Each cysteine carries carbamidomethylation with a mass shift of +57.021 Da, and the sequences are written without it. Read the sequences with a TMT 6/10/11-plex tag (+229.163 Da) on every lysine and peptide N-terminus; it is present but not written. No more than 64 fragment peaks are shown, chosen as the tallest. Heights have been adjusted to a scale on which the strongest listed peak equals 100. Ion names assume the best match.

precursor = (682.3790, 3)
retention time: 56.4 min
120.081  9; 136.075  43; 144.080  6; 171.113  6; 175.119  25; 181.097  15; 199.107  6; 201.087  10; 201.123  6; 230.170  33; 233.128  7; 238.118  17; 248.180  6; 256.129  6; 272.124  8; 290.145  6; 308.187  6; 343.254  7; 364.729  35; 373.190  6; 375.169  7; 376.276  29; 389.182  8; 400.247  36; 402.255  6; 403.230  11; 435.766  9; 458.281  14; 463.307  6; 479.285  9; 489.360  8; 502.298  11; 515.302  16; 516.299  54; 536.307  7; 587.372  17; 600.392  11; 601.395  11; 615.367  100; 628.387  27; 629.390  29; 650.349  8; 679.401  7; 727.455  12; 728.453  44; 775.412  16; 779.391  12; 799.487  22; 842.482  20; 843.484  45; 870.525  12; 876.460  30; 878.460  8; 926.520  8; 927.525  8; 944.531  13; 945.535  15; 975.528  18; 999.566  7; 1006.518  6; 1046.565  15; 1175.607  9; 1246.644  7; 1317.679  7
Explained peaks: y1 (175.119), y2 (290.145), y3 (403.230), y4 (502.298), y6 (775.412), y7 (876.460), y8 (975.528), y9 (1046.565), y10 (1175.607), y11 (1246.644), y12 (1317.679), b2 (402.255), b3 (516.299), b4 (615.367), b5 (728.453), b6 (799.487), b7 (870.525), b8 (999.566), a4 (587.372), internal AAE (272.124), internal CLV (373.190), internal TCL (375.169), whole tag (230.170)
Peptide candidates:
- TANVIAAEAVTCLVIDR (very strong, 99%)
Molecular formula: C85[13C]4H154N23[15N]O28S
Calculated monoisotopic mass: 2044.1190 Da
Precursor error: -1.9 ppm
Matched intensity: 45%
Bond coverage: 14 of 16
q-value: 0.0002

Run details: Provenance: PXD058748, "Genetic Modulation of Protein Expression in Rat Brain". The sample was sourced from Rattus norvegicus. Conditions of this sample: material: whole brain. Protease used: trypsin. Data were collected with HCD fragmentation on Orbitrap Fusion.